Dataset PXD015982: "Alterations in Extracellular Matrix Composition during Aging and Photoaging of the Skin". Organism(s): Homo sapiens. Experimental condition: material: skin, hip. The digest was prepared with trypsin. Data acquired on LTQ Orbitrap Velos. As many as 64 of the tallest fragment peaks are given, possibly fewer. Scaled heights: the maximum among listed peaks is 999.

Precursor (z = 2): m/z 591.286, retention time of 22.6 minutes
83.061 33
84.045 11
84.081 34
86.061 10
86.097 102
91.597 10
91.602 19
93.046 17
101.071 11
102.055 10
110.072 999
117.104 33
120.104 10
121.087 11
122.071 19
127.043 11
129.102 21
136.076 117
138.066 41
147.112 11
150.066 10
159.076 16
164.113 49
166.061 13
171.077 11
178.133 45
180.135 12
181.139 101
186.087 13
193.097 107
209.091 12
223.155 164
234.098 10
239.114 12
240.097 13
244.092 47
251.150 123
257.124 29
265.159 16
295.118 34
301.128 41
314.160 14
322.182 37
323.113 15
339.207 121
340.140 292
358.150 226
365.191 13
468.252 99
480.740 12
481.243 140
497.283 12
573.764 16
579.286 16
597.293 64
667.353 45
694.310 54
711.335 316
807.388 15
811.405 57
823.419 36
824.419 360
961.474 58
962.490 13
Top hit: GYHLNEEGTR(+6.02)
ID confidence: firm, 99%
Modified residues: a heavy SILAC label on R10; Calculated monoisotopic mass: 1180.5568 Da; Bond coverage: 7 of 9; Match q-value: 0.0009; Protein match: Fibulin-1 (FBLN1, P23142); Residues: 344-353; Precursor neutral mass: 1180.557 Da; Stretches of unproven order: G1-Y2, G8-T9
Ion assignments: {"E-H2O immonium": 84.045, "L/I immonium": 86.097, "E immonium": 102.055, "H immonium": 110.072, "Y immonium": 136.076, "int(GT)": 159.076, "y(1)-NH3": 164.113, "y(1)": 181.139, "a(2)": 193.097, "int(HL-CO)": 223.155, "int(NE)": 244.092, "int(HL)": 251.150, "y(2)-NH3": 265.159, "int(YH)": 301.128, "y(3)-NH3": 322.182, "y(3)": 339.207, "b(3)-H2O": 340.140, "b(3)": 358.150, "int(HLN)": 365.191, "y(4)": 468.252, "y(8)(2+)": 481.243, "y(5)-H2O": 579.286, "y(5)": 597.293, "y(6)-NH3": 694.310, "y(6)": 711.335, "y(7)-NH3": 807.388, "y(7)": 824.419, "y(8)": 961.474}